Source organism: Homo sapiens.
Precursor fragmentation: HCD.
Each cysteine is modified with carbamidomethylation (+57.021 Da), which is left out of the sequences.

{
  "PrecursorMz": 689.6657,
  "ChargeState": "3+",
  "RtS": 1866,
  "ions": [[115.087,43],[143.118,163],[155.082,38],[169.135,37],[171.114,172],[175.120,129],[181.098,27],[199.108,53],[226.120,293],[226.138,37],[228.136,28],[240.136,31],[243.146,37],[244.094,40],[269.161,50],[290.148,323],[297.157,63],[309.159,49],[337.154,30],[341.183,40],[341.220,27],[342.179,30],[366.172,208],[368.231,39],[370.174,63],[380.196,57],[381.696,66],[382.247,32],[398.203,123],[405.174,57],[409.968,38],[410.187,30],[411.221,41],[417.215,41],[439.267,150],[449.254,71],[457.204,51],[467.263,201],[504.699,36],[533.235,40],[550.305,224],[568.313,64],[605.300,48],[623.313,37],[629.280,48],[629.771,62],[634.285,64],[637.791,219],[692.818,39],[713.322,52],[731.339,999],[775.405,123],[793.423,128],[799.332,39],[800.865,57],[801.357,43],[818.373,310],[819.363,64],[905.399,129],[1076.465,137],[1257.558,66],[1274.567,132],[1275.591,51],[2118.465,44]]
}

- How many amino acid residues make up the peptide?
  21 residues long.

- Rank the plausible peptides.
  GIGPAATPQPTGNSSPTQDDR [near certain]

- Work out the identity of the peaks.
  {"a2": 143.118, "int. GP": 155.082, "b2": 171.114, "y1": 175.120, "int. TP-H2O": 181.098, "int. TP": 199.108, "int. PQ": 226.120, "b3": 228.136, "int. PAA": 240.136, "int. QD": 244.094, "y2": 290.148, "int. GPAA": 297.157, "int. PAAT": 341.183, "y6++": 366.172, "int. PTGN": 370.174, "int. ATPQ": 398.203, "y3": 405.174, "a6": 439.267, "b6-H2O": 449.254, "int. PTGNS": 457.204, "b6": 467.263, "y4": 533.235, "b7-H2O": 550.305, "b7": 568.313, "y12-NH3++": 629.280, "y5": 634.285, "y12++": 637.791, "y13-H2O++": 692.818, "y6-H2O": 713.322, "y6": 731.339, "b9-H2O": 775.405, "b9": 793.423, "y15++": 800.865, "y7": 818.373, "y8": 905.399, "y10": 1076.465, "y12-NH3": 1257.558, "y12": 1274.567}